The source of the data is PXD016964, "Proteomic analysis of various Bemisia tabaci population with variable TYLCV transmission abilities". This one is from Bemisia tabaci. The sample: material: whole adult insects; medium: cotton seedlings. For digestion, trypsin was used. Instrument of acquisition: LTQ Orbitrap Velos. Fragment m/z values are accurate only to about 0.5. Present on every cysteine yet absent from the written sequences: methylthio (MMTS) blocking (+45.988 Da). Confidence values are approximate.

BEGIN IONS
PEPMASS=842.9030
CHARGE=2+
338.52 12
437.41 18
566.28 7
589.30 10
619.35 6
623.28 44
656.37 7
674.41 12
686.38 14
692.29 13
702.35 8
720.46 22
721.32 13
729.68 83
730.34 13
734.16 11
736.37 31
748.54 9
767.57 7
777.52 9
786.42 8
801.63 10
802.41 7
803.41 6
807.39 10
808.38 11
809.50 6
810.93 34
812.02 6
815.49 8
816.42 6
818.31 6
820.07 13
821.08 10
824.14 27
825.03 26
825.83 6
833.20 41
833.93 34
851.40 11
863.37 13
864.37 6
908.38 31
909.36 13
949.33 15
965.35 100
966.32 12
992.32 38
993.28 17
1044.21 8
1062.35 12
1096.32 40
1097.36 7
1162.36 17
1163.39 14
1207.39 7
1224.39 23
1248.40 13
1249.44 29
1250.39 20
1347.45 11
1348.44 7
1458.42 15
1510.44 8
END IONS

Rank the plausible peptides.
LISM(+15.99)QMGGDLGEVYR
Est. probability: 0.99
Alternative assignments: none

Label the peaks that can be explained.
437.41: y3, 566.28: y4, 623.28: y5, 736.37: y6, 851.40: y7, 908.38: y8, 965.35: y9, 1096.32: y10, 1224.39: y11, 686.38: y12 2+, 1458.42: y13, 729.68: y13 2+, 786.42: y14 2+, 589.30: b5, 720.46: b6, 949.33: b9, 1062.35: b10, 1248.40: b12, 1347.45: b13, 1510.44: b14, 1207.39: y11-NH3, 702.35: b6-H2O, 692.29: a6, 833.93: parent-H2O 2+, 721.32: b6 isotope, 909.36: y8 isotope, 966.32: y9 isotope, 1097.36: y10 isotope, 1348.44: b13 isotope

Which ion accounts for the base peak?
m/z 965.35 is identified as y9, representing the last 9 residues (GGDLGEVYR), charge 1+.